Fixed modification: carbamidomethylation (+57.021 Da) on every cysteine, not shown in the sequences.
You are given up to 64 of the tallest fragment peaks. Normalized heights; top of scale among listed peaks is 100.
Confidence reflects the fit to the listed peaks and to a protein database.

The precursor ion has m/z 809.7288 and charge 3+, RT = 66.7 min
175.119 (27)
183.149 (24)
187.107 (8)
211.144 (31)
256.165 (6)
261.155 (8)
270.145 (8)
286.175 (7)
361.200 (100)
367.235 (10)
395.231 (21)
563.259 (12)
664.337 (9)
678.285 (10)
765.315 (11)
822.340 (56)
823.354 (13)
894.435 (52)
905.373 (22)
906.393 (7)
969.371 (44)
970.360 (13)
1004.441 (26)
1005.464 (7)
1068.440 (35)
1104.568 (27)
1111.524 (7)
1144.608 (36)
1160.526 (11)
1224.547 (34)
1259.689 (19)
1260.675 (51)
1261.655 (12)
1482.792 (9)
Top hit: TEPLHSSAAPLVGVVM(ox)GSDSDWR
Match confidence: 99%
Mods: oxidation on M16
Formula: C104H163N29O36S
Mass error: +4.5 ppm
Matched intensity: 75%
Bonds covered: 12 of 22
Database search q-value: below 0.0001
Residues the ladder does not order: T1-A9, P10-L11, S20-D21
Explained peaks:
175.119 (27) (y1)
183.149 (24) (int(PL-CO))
187.107 (8) (unassigned)
211.144 (31) (int(PL))
256.165 (6) (int(VGV))
261.155 (8) (unassigned)
270.145 (8) (unassigned)
286.175 (7) (unassigned)
361.200 (100) (y2)
367.235 (10) (int(PLVG))
395.231 (21) (unassigned)
563.259 (12) (y4)
664.337 (9) (unassigned)
678.285 (10) (y5)
765.315 (11) (y6)
822.340 (56) (y7)
823.354 (13) (unassigned)
894.435 (52) (b9)
905.373 (22) (y8-CH4SO)
906.393 (7) (unassigned)
969.371 (44) (y8)
970.360 (13) (unassigned)
1004.441 (26) (y9-CH4SO)
1005.464 (7) (unassigned)
1068.440 (35) (y9)
1104.568 (27) (b11)
1111.524 (7) (unassigned)
1144.608 (36) (unassigned)
1160.526 (11) (unassigned)
1224.547 (34) (y11)
1259.689 (19) (unassigned)
1260.675 (51) (b13)
1261.655 (12) (unassigned)
1482.792 (9) (unassigned)

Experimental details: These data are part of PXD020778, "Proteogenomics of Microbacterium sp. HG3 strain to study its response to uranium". The sample was obtained from Microbacterium sp. Recorded for this sample: strain: HG3. The digesting enzyme was trypsin. Acquired on Q Exactive HF.